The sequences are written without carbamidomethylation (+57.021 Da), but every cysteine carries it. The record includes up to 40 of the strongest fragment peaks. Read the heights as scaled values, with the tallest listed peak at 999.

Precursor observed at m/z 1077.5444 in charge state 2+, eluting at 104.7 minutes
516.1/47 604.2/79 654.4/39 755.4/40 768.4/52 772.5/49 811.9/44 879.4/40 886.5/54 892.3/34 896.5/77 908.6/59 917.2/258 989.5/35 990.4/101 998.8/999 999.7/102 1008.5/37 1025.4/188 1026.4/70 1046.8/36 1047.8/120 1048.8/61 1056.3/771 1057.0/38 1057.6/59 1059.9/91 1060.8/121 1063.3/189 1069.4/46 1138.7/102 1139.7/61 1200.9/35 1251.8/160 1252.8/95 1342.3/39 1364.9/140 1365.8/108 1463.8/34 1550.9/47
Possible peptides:
  [Carbamyl]-DYPNASVILLEQNYRSTK | moderate, 80%
  none of these | very weak, 20%
Precursor neutral mass: 2153.074 Da
Fragment assignments: 516.1 (b4-NH3), 604.2 (b5), 654.4 (y5), 768.4 (y6), 772.5 (b7-H2O), 879.4 (y7-NH3), 886.5 (b8-NH3), 896.5 (y7), 917.2 (y16^2), 998.8 (y17^2), 1008.5 (y8-NH3), 1025.4 (y8), 1026.4 (y8 M+1), 1138.7 (y9), 1139.7 (y9 M+1), 1251.8 (y10), 1252.8 (y10 M+1), 1364.9 (y11), 1365.8 (y11 M+1), 1463.8 (y12), 1550.9 (y13)

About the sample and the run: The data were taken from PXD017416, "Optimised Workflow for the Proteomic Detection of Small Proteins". Sample: Bacillus subtilis subsp. subtilis str. 168. Recorded for this sample: strain: 168 trp+; material: cells; extract: Lys-C digest; method: LTQ Orbitrap Elite, CID. Fragmentation mode: CID. Fragment tolerance: 0.5 m/z.